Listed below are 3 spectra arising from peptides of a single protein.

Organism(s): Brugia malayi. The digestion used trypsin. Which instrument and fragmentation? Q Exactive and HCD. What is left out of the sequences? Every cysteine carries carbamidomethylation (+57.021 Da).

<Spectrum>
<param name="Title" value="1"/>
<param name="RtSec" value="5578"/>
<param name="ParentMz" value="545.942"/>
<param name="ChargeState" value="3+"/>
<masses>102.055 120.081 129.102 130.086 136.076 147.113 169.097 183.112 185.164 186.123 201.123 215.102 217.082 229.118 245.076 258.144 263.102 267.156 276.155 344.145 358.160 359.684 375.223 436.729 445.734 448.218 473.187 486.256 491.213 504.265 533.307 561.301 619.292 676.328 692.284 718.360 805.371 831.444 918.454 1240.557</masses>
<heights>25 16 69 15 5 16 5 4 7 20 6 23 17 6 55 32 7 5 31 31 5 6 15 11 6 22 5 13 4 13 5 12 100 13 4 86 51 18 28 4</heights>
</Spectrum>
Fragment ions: y1 = 147.113, y2 = 276.155, y3 = 375.223, y4 = 504.265, y5 = 619.292, y6 = 718.360, y6^2 = 359.684, y7 = 831.444, b2 = 186.123, b4 = 448.218, b5 = 561.301, b6 = 676.328, b7 = 805.371, b8 = 918.454, y1-H2O = 129.102, y1-NH3 = 130.086, y2-H2O = 258.144, y4-H2O = 486.256, b2-NH3 = 169.097, a5 = 533.307, internal DI-CO = 201.123, internal VD = 215.102, internal DE-CO = 217.082, internal DI = 229.118, internal DE = 245.076, internal FD = 263.102, internal DID = 344.145, internal IDE = 358.160, internal DIDE = 473.187, internal FDID = 491.213, imm E = 102.055, imm F = 120.081
Best hit: GKFDIDELVDEVEK (99%)

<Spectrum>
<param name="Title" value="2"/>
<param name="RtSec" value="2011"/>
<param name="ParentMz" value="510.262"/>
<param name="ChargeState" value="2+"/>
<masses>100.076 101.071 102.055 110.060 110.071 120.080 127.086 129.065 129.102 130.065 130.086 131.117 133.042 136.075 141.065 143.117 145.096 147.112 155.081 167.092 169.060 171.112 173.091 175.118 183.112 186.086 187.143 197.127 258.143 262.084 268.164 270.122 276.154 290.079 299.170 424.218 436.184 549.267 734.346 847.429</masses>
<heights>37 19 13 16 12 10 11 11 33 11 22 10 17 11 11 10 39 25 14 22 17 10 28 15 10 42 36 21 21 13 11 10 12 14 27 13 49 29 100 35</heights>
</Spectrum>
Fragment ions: y1 = 147.112, y2 = 276.154, y3 = 436.184, y4 = 549.267, y6 = 734.346, y7 = 847.429, y7^2 = 424.218, b2 = 173.091, y1-H2O = 129.102, y1-NH3 = 130.086, y2-H2O = 258.143, b2-H2O = 155.081, b3-H2O = 268.164, a2 = 145.096, internal IG-CO = 143.117, internal IG = 171.112, internal GQ = 186.086, internal CE-CO = 262.084, internal CE = 290.079, internal IGQ = 299.170, imm Q = 101.071, imm E = 102.055, imm C(cam) = 133.042
Best hit: ATIGQLCEK (99%)

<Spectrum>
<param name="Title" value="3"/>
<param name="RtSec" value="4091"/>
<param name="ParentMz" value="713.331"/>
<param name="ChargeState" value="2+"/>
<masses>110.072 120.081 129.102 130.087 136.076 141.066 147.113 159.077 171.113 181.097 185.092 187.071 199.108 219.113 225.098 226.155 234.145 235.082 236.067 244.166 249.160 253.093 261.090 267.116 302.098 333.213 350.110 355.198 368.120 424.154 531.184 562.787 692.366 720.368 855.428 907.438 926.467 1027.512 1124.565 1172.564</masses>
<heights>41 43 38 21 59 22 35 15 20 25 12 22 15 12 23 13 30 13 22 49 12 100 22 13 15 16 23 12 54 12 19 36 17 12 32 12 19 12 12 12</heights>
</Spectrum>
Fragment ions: y1 = 147.113, y2 = 234.145, y3 = 333.213, y6 = 692.366, y7 = 855.428, y8 = 926.467, y9 = 1027.512, y10 = 1124.565, y10^2 = 562.787, b2 = 187.071, b3 = 302.098, y1-H2O = 129.102, y1-NH3 = 130.087, a2 = 159.077, internal YME = 424.154, imm Y = 136.076
Best hit: ADDPTAYMEVVSK (99%)

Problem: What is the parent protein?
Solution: Clathrin heavy chain (bma-chc-1, A0A0H5SLM6).